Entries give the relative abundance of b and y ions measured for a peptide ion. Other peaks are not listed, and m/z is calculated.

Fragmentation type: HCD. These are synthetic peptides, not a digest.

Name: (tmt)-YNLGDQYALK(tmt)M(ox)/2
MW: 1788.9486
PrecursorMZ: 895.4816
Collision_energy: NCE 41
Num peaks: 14
166.0532 1 y1+
393.2336 74 b1+
507.2765 97 b2+
523.3112 5 y2+
620.3605 31 b3+
636.3952 3 y3+
677.3820 17 b4+
707.4323 2 y4+
792.4089 100 b5+
812.9586 8 b10++
920.4675 38 b6+
1083.5309 29 b7+
1154.5680 28 b8+
1267.6520 11 b9+

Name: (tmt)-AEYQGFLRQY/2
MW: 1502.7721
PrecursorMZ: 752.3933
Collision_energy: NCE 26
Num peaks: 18
182.0812 3 y1+
301.2073 30 b1+
310.1397 11 y2+
430.2499 48 b2+
466.2408 8 y3+
579.3250 7 y4+
593.3132 17 b3+
597.8271 100 b8++
661.8564 45 b9++
721.3718 31 b4+
726.3933 7 y5+
778.3933 29 b5+
783.4148 19 y6+
911.4734 11 y7+
925.4617 35 b6+
1038.5458 22 b7+
1074.5367 27 y8+
1203.5793 21 y9+

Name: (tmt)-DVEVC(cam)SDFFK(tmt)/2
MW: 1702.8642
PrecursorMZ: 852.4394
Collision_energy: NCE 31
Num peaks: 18
345.1971 64 b1+
376.2757 64 y1+
444.2656 40 b2+
523.3442 28 y2+
573.3082 88 b3+
670.4125 100 y3+
672.3766 49 b4+
785.4395 14 y4+
832.4072 22 b5+
872.4716 29 y5+
919.4393 7 b6+
1032.5022 57 y6+
1034.4662 100 b7+
1131.5706 42 y7+
1181.5345 22 b8+
1260.6132 28 y8+
1328.6030 22 b9+
1359.6816 22 y9+

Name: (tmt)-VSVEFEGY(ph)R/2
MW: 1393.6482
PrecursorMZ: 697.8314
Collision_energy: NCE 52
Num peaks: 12
175.1190 100 y1+
329.2386 68 b1+
416.2707 93 b2+
418.1486 8 y2+
475.1701 40 y3+
515.3391 36 b3+
604.2126 2 y4+
644.3817 48 b4+
751.2811 7 y5+
791.4501 4 b5+
920.4927 2 b6+
1066.4241 2 y8+

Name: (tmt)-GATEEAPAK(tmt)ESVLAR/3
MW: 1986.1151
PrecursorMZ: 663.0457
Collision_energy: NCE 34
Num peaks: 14
175.1190 100 y1+
358.2288 20 b2+
545.3406 20 y5+
588.3190 40 b4+
600.3691 60 y9++
635.8876 80 y10++
717.3616 60 b5+
721.8982 20 b10++
765.4142 20 b11++
788.3987 40 b6+
814.9484 20 b12++
815.4541 40 y13++
871.4905 20 b13++
907.0090 40 b14++

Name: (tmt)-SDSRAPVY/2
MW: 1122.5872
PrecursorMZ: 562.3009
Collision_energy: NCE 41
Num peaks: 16
182.0812 20 y1+
281.1496 14 y2+
317.2022 11 b1+
338.1848 44 b4++
373.7034 14 b5++
378.2024 27 y3+
422.2297 17 b6++
432.2292 61 b2+
449.2395 7 y4+
471.7639 5 b7++
519.2612 19 b3+
605.3406 4 y5+
675.3623 4 b4+
692.3726 100 y6+
746.3994 13 b5+
807.3995 7 y7+

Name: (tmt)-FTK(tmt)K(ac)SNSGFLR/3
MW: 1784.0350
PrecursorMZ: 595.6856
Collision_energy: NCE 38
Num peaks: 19
175.1190 100 y1+
288.2030 9 y2+
377.2386 23 b1+
418.2757 15 b3++
435.2714 3 y3+
478.2863 6 b2+
492.2929 10 y4+
503.3285 21 b4++
546.8445 11 b5++
603.8660 27 b6++
647.3820 16 b7++
654.3853 16 y9++
675.8927 72 b8++
693.3679 9 y6+
704.9091 28 y10++
749.4269 45 b9++
780.3999 17 y7+
805.9689 32 b10++
950.5054 11 y8+

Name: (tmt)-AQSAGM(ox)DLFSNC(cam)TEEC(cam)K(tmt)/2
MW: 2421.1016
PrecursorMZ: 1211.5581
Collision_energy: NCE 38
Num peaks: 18
301.2073 86 b1+
376.2757 62 y1+
429.2659 99 b2+
516.2979 71 b3+
536.3064 100 y2+
587.3350 56 b4+
644.3565 50 b5+
665.3490 63 y3+
791.3919 6 b6+
794.3916 37 y4+
895.4393 29 y5+
906.4188 28 b7+
1019.5029 8 b8+
1055.4698 26 y6+
1169.5128 19 y7+
1256.5448 35 y8+
1403.6133 14 y9+
1516.6974 15 y10+

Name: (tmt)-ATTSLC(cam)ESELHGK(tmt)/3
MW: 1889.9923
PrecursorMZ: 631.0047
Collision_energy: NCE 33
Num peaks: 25
285.6817 70 y3++
342.2237 23 y4++
376.2757 25 y1+
402.2550 3 b2+
406.7450 4 y5++
433.2972 100 y2+
450.2610 14 y6++
514.7823 3 y7++
570.3561 78 y3+
590.3347 13 b4+
594.7977 5 y8++
683.4402 15 y4+
703.4188 32 b5+
729.8585 9 b11++
745.3795 6 y11++
758.3692 5 b12++
795.9034 3 y12++
812.4828 4 y5+
863.4494 11 b6+
899.5148 4 y6+
992.4920 14 b7+
1028.5574 3 y7+
1079.5240 5 b8+
1208.5667 25 b9+
1321.6508 15 b10+

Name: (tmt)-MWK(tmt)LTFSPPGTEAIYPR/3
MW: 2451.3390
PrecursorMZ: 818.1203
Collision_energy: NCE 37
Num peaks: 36
175.1190 38 y1+
272.1717 46 y2+
361.2107 63 b1+
435.2350 21 y3+
452.7776 61 b3++
502.2640 10 y9++
509.3196 49 b4++
547.2900 29 b2+
548.3191 17 y4+
550.7904 13 y10++
559.8434 79 b5++
619.3562 89 y5+
633.3777 44 b6++
676.8937 56 b7++
725.4200 6 b8++
748.3988 26 y6+
802.4572 9 b10++
849.4465 15 y7+
852.9810 6 b11++
904.5479 23 b3+
906.4680 39 y8+
917.5023 17 b12++
953.0209 7 b13++
953.5354 16 y15++
1003.5208 100 y9+
1017.6320 17 b4+
1046.5751 6 y16++
1100.5735 90 y10+
1118.6797 14 b5+
1139.6210 5 b16++
1187.6055 41 y11+
1265.7480 13 b6+
1334.6740 29 y12+
1352.7800 18 b7+
1435.7216 26 y13+
1548.8057 16 y14+